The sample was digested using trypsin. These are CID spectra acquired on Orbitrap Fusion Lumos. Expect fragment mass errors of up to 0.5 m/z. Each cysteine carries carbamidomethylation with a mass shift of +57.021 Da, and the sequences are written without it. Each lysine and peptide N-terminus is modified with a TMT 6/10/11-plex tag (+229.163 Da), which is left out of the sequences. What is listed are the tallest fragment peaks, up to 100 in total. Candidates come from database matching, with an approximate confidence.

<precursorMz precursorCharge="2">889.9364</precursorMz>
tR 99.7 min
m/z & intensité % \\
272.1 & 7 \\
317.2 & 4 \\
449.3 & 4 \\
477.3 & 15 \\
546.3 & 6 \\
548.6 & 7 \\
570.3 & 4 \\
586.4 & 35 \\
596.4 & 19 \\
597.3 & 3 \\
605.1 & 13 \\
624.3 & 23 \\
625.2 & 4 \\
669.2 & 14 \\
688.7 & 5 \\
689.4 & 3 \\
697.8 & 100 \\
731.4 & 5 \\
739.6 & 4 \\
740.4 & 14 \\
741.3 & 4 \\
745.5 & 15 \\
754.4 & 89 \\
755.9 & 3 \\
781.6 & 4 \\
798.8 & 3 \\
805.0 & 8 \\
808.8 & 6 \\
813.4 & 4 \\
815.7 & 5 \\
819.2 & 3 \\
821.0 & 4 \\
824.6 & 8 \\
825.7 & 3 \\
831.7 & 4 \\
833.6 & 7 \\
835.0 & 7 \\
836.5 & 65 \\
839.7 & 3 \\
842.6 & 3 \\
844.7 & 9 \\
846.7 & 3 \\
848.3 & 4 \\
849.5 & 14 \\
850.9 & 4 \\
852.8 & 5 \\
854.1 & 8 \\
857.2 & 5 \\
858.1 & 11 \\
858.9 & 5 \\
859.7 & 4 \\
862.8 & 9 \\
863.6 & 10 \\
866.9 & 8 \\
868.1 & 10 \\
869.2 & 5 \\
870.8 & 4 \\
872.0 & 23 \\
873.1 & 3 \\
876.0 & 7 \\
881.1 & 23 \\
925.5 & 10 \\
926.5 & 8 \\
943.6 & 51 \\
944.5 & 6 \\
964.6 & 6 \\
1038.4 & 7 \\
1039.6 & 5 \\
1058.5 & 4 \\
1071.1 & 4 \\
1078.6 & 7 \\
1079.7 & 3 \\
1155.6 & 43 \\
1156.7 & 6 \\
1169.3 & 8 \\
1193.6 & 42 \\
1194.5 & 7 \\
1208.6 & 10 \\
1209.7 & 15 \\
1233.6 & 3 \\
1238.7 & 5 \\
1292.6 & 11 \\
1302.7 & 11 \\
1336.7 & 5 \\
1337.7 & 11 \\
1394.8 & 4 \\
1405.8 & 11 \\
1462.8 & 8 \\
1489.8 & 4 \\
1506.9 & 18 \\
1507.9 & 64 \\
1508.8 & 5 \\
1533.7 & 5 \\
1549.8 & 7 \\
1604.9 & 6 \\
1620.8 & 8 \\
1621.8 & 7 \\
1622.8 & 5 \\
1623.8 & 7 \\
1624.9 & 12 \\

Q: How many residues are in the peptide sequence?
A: Number of residues: 13.

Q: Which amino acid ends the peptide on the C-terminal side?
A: R = arginine.

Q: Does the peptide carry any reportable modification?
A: Modifications to report: none.

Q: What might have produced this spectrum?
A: SCFPDQNDVIQAR
Certainty: confident, 99%

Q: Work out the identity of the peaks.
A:
mz,ion
836.5,b5
943.6,y8
1155.6,y10
1193.6,b8
586.4,y5
881.1,prec-18^2+
624.3,b3
596.4,a3
477.3,b2
1302.7,y11
1405.8,b10
1292.6,b9
925.5,y8-18
1462.8,y12
1194.5,b8 13C
1078.6,b7
1156.7,y10 13C
964.6,b6
944.5,y8 13C
1604.9,b12
1533.7,b11
1058.5,y9
625.2,b3 13C
317.2,b1
449.3,a2
1079.7,b7 13C